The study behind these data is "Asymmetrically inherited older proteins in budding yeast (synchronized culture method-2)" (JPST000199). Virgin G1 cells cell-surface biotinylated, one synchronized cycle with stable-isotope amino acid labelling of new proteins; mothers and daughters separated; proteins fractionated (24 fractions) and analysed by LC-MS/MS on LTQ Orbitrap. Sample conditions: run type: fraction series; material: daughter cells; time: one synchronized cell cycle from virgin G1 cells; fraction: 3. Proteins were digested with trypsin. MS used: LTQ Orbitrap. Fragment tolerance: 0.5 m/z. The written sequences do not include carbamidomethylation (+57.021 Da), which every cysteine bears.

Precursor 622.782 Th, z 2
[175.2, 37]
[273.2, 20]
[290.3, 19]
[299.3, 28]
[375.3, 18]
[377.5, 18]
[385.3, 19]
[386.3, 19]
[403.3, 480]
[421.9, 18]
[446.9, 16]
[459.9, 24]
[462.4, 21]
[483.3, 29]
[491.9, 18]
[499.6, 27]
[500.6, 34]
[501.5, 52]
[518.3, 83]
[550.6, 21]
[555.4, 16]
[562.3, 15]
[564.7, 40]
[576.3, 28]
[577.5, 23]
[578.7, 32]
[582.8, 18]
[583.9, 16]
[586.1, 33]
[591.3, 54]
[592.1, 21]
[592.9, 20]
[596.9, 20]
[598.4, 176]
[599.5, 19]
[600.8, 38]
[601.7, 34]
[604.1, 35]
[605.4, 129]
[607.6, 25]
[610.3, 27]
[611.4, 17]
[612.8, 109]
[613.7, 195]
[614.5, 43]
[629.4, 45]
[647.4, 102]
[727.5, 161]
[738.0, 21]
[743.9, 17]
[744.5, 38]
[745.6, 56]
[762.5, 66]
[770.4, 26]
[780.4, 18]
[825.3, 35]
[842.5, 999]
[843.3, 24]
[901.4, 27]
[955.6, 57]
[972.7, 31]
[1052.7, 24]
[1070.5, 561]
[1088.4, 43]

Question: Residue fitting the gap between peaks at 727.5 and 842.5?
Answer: With a residue mass of 115.0, aspartate (D) matches the gap of 115.0.

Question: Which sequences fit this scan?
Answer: {"YYRDEDIDR": "99%"}

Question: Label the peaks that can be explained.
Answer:
842.5  b6
1070.5  b8
403.3  y3
613.7  precursor-18^2+
598.4  b4
727.5  b5
647.4  y5
518.3  y4
762.5  y6
955.6  b7
501.5  y4-17
629.4  y5-18
744.5  y6-18
175.2  y1
825.3  b6-17
483.3  b3
299.3  a2
459.9  y7^2+
290.3  y2
599.5  b4 13C